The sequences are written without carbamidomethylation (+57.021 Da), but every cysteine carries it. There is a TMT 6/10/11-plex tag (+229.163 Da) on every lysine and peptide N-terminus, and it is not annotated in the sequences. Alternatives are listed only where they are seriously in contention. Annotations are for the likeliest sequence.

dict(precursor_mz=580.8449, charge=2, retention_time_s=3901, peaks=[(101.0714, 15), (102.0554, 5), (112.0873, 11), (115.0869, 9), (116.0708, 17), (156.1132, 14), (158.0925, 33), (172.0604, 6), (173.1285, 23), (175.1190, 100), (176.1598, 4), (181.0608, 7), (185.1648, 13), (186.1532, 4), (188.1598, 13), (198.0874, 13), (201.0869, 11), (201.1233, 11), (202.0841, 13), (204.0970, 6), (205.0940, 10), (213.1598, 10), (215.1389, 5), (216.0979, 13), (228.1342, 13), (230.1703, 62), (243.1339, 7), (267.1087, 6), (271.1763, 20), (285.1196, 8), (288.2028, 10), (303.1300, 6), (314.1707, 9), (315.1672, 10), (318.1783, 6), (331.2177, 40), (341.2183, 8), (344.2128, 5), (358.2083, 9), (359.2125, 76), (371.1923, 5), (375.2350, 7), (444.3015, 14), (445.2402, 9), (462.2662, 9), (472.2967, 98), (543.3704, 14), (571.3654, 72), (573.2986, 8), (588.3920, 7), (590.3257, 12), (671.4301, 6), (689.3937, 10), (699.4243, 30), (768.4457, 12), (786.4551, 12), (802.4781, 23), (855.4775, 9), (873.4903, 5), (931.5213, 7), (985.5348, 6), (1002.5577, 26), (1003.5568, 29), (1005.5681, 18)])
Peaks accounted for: 175.12 -> y1; 288.20 -> y2; 375.24 -> y3; 462.27 -> y4; 590.33 -> y5; 689.39 -> y6; 802.48 -> y7; 359.21 -> b1; 472.30 -> b2; 571.37 -> b3; 699.42 -> b4; 786.46 -> b5; 873.49 -> b6; 158.09 -> y1-NH3; 271.18 -> y2-NH3; 358.21 -> y3-NH3; 445.24 -> y4-NH3; 573.30 -> y5-NH3; 768.45 -> b5-H2O; 855.48 -> b6-H2O; 331.22 -> a1; 444.30 -> a2; 543.37 -> a3; 671.43 -> a4; 173.13 -> internal-SL-CO; 185.16 -> internal-LV-CO; 198.09 -> internal-QS-H2O; 201.12 -> internal-SL; 213.16 -> internal-LV; 216.10 -> internal-QS; 228.13 -> internal-VQ; 285.12 -> internal-QSS-H2O; 303.13 -> internal-QSS; 315.17 -> internal-VQS; 341.22 -> internal-LVQ; 101.07 -> imm Q; 102.06 -> imm E; 112.09 -> imm R-NH3; 230.17 -> intact tag
Proposed peptide: ELVQSSLR (99%)
Modified residues: only the fixed ones; Monoisotopic mass: 1159.6764 Da; Explained intensity: 78%; Cleavages seen: 7 of 7; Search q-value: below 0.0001; Protein: Jing interacting gene regulatory 1, isoform A (jigr1, Q9VBP5); Position in protein: 302-309; Taxon: Drosophila melanogaster; Precursor neutral mass: 1159.675 Da

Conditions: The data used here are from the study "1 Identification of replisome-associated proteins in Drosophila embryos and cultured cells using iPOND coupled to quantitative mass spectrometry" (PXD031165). Sampled organism(s): Drosophila melanogaster. The sample: material: whole embryos; time: 3-5 h after egg laying (post-MZT); extract: iPOND streptavidin pull-down of EdU-labelled nascent chromatin; multiplexed conditions: EdU pulse and thymidine chase replicates. The protein sample was treated with trypsin for digestion. Fragmentation by HCD.